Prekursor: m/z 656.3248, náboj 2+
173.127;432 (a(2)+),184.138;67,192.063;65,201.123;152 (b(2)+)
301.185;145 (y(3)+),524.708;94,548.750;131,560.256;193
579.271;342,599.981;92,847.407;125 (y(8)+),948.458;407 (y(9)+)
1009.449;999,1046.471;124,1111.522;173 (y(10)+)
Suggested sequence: SLYTDESSKPGK (prob. 0.90)
Modified residues: none; Calculated mass: 1310.6354 Da; Error: -0.3 ppm; Explained intensity: 40%; Cleavages seen: 4 of 11; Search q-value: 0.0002; Species: Homo sapiens; Neutral mass: 1310.635 Da; Order not shown by the fragments: S1-L2, D5-K9, P10-K12

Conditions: The biological source of the sample is Homo sapiens. Conditions of this sample: strain: HCT116; material: cells; treatment: doxorubicin and biotin; dose: doxorubicin 1 µM; biotin 50 µM; time: 24 h; medium: McCoy's 5A with dialyzed FBS; extract: streptavidin enrichment of biotinylated proteins. Digestion of the proteins employed trypsin. The data come from Q Exactive. Multiply charged fragments may be listed at their singly charged m/z, since the data were charge-deconvoluted.